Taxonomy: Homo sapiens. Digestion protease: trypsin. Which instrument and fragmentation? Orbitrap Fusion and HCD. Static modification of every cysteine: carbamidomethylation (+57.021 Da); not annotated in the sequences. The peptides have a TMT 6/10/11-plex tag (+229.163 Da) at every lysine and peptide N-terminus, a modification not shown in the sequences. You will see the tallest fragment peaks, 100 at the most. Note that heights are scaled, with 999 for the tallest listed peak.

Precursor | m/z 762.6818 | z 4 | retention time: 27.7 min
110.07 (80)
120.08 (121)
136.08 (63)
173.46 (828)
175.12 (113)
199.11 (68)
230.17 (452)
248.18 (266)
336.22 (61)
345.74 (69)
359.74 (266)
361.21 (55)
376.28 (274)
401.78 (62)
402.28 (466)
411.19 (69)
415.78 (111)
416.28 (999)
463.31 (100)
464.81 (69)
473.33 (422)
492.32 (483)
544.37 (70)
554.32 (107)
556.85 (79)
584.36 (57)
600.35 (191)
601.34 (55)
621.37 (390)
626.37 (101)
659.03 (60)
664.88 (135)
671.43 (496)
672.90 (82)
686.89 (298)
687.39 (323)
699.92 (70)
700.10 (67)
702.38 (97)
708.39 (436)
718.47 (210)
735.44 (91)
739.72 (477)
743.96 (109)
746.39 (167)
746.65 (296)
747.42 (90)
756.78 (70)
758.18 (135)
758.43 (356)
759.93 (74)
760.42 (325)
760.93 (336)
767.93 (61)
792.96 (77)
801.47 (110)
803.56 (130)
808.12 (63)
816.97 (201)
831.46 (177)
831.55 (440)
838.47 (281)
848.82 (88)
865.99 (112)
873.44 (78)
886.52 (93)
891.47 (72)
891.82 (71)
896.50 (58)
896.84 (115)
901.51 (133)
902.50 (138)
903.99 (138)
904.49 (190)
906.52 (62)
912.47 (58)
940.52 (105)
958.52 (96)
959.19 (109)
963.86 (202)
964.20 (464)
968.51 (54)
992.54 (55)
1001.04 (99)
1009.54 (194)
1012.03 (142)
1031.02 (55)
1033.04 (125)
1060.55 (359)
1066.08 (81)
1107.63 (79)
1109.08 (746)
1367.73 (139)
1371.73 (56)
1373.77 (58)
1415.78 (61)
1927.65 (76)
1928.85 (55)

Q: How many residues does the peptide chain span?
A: Peptide length = 18 residues.

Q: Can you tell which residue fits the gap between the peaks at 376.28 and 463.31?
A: The gap is 87.03, which matches serine (S), residue mass 87.03.

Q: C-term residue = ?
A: Residue: lysine (K).

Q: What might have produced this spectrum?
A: MKIPPSEMFLSETDKYSK (99%)

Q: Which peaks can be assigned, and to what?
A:
Imm-F: 120.08
Imm-Y: 136.08
whole tag: 230.17
b2++: 359.74
b1: 361.21
y1: 376.28
int PPSE: 411.19
b3++: 416.28
y2: 463.31
b4++: 464.81
y4++: 492.32
b6++: 556.85
y6++: 600.35
b7++: 621.37
y3: 626.37
y7++: 664.88
b8++: 686.89
b8++ isotope: 687.39
y8++: 708.39
b2: 718.47
y15+++: 739.72
precursor-H2O++++: 758.18
precursor-NH3++++: 758.43
b9++: 760.42
b9++ isotope: 760.93
a3: 803.56
b15+++: 808.12
b10++: 816.97
b3: 831.55
y10++: 838.47
y17+++: 896.50
y17+++ isotope: 896.84
y11++: 903.99
y11++ isotope: 904.49
y12++: 968.51
y13++: 1012.03
b14++: 1033.04
y14++: 1060.55
y15++: 1109.08
y8: 1415.78

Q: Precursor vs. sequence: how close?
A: The error is +2.8 ppm, given a calculated m/z of 762.6796.

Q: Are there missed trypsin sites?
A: 2 skipped, after K2 and K15.

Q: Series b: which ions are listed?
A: b1, b2, b3, b4, b6, b7, b8, b9, b10, b14 and b15.